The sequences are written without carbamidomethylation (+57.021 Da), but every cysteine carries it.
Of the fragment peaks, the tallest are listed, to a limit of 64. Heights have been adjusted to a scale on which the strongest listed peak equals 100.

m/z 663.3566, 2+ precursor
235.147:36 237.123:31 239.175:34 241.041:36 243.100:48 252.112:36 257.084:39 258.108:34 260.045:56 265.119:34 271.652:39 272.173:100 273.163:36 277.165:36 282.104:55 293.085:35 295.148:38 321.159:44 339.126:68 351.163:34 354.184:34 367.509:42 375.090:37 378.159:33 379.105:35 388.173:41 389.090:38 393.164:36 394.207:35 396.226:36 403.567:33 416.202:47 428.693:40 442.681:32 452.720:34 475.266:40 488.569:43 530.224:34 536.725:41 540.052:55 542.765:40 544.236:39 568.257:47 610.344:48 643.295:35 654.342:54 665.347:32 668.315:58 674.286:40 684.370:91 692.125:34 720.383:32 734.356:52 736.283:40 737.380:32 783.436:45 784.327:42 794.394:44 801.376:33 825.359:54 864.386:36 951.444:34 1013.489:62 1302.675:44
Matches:
#1 DLSQVVPSLDPR (90%)
PTMs: none | Formula: C57H96N16O20 | Calculated monoisotopic mass: 1324.6987 Da | Matched intensity: 11% | Protein's organism: Saccharomyces cerevisiae | Measured neutral mass: 1324.699 Da | Order taken from the database: D1-V5, P7-D10, P11-R12
Peak labels: [(272.17, "y2"), (654.34, "prec-H2O^2"), (684.37, "y6"), (783.44, "y7")]

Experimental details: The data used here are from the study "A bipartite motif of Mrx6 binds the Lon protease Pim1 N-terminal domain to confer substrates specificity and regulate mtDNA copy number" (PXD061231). Sample organism: Saccharomyces cerevisiae. Cleavage enzyme: trypsin. MS instrument: impact II. Multiply charged fragments may be listed at their singly charged m/z, since the data were charge-deconvoluted.